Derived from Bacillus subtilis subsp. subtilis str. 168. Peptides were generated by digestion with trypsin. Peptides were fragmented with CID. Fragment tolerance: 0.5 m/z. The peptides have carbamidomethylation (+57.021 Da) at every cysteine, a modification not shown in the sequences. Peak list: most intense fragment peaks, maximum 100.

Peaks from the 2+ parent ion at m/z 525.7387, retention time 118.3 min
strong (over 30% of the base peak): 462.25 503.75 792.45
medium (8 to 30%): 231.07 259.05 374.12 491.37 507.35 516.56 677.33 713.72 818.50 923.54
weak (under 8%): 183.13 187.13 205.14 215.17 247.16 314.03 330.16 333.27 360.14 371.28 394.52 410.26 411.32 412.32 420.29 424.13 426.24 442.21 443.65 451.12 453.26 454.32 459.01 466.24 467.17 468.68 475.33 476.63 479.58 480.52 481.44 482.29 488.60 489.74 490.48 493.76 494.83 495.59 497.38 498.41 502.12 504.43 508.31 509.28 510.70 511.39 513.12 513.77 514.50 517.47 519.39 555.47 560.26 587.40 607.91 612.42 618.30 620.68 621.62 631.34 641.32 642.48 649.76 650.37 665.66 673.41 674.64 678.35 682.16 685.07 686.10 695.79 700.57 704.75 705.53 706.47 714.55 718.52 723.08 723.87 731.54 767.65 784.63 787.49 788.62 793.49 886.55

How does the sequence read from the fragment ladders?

The neutral mass is 1049.463 Da for the 2+ precursor at m/z 525.7387.

The y series goes from the C-terminus, and its starting value is water plus a proton (19.018):
y2 333.27: +314.25 = a mass that would fit K/Q + W
y3 420.29: +87.02 = S
y4 491.37: +71.08 = A
y5 677.33: +185.96 = W
y6 792.45: +115.12 = D
y7 923.54: +131.09 = M
Last y ion to MH+: 126.93 = a gap that this step does not resolve

b ladder as read from the N-terminus, with a proton (1.007) as the base:
b2 259.05: +258.04 = a gap consistent with E + E
b3 374.12: +115.07 = D
b4 560.26: +186.14 = W
b5 631.34: +71.08 = A
From the last b ion to the whole peptide (MH+, less water): 401.12 = a gap that this step does not resolve

Together the steps give (126.93 Da)MDWAS(314.25 Da), with each open stretch written as its mass.

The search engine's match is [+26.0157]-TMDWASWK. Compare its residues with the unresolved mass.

126.93 Da is [+26.0157]-T, whose residues add up to 127.063.
314.25 Da is WK, whose residues add up to 314.174.
The whole peptide comes to 1049.464 Da, against 1049.463 measured.

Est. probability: 0.85
Ion assignments: 333.27 y2 | 420.29 y3 | 491.37 y4 | 677.33 y5 | 792.45 y6 | 923.54 y7 | 462.25 y7++ | 259.05 b2 | 374.12 b3 | 560.26 b4 | 631.34 b5 | 231.07 a2 | 516.56 precursor-H2O++ | 678.35 y5 isotope | 793.49 y6 isotope